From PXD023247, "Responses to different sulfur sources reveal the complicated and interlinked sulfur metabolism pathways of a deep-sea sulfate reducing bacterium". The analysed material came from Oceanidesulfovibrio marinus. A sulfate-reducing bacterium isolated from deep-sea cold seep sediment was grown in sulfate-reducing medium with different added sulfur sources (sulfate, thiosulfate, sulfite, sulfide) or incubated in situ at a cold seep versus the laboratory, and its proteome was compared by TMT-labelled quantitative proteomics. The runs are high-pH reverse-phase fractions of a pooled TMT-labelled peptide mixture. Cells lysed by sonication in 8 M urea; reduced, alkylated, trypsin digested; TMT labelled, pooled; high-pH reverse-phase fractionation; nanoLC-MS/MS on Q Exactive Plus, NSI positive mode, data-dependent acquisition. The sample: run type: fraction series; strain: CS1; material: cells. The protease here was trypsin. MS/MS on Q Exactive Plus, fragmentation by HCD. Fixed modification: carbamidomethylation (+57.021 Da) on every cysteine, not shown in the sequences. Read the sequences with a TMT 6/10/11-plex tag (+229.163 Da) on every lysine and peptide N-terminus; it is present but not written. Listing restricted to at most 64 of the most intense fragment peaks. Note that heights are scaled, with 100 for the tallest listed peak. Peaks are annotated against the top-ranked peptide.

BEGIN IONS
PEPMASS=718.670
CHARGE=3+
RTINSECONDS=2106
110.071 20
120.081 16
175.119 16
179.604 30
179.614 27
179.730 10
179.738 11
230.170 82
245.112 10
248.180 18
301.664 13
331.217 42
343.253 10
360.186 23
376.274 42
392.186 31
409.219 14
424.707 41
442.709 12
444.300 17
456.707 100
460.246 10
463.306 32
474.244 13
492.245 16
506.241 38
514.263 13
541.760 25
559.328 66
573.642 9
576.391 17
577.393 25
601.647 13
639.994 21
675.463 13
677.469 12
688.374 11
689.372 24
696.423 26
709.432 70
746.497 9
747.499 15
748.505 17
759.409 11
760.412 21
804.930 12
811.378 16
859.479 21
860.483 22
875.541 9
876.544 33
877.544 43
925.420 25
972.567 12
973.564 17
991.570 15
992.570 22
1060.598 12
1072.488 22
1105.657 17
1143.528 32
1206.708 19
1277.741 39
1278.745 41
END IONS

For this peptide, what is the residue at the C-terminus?
R, arginine.

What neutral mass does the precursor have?
First m/z − 1.00728, then × 3: 2152.988 Da.

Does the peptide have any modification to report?
Reportable modification: yes; oxidation on M1.

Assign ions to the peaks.
175.119 (y1) | 409.219 (y3) | 811.378 (y6) | 925.420 (y7) | 1072.488 (y8) | 1143.528 (y9) | 514.263 (b2) | 392.186 (b5 2+) | 456.707 (b6 2+) | 506.241 (b7 2+) | 541.760 (b8 2+) | 110.071 (imm. H) | 120.081 (imm. F) | 230.170 (cleaved tag)

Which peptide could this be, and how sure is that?
M(+15.99)HGPDEVAFNCELFSR
Est. probability: 99%

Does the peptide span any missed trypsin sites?
None were missed.